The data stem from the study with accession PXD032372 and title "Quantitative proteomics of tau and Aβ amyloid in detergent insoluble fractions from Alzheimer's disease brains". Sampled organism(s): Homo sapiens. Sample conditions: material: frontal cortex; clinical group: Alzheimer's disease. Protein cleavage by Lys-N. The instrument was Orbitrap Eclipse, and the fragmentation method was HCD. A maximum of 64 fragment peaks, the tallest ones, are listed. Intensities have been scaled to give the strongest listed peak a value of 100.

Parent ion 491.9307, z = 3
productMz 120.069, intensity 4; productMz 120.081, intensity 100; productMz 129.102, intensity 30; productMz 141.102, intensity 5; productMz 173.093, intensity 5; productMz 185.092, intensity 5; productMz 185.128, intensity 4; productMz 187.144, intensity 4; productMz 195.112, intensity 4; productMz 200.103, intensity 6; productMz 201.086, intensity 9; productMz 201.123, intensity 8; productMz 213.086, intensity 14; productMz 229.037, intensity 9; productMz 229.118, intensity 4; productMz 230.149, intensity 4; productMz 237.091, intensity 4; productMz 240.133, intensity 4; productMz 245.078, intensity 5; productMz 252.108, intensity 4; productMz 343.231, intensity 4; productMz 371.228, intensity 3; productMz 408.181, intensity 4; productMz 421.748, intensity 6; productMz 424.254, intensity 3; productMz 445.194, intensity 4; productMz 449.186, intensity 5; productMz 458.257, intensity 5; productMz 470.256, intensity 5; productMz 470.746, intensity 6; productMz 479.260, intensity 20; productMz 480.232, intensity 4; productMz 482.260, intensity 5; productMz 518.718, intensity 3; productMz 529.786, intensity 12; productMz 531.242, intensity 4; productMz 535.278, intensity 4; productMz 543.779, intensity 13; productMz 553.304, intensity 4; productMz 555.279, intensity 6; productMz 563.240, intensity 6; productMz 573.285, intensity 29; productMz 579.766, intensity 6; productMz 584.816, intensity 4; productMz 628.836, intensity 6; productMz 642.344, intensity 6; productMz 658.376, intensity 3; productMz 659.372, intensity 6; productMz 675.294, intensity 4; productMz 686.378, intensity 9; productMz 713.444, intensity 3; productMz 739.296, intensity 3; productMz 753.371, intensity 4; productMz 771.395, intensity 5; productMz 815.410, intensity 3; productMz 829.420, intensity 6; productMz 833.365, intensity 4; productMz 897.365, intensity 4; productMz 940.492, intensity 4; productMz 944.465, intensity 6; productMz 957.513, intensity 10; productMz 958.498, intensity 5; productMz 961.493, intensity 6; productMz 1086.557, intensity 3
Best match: KTIDDLEEKLAQA, probability 99%
Formula: C63H108N16O24
Calculated monoisotopic mass: 1472.7722 Da
Share of listed intensity explained: 24%
Cleavages seen: 8 of 12
Protein match: Tropomyosin alpha-4 chain (TPM4, P67936)
Taxon: Homo sapiens
Stretches of unproven order: K1-T2, K9-A11, Q12-A13
Assigned peaks:
y2-18	200.103
y2-17	201.086
b2	230.149
b3	343.231
int(EKL)	371.228
int(TIDD)	445.194
b4	458.257
b5-18	555.279
b5	573.285
b10-17^2	584.816
b11^2	628.836
y6-17	642.344
a6	658.376
y6	659.372
b6	686.378
y7-17	771.395
b7	815.410
b8	944.465
Probably mixed in: KLRFPAEDEFPDLSAHNNHM[+15.9949]A (5+, m/z 491.83): y2 237.091, b6 713.444, y8 897.365, b8 957.513, b9 1086.557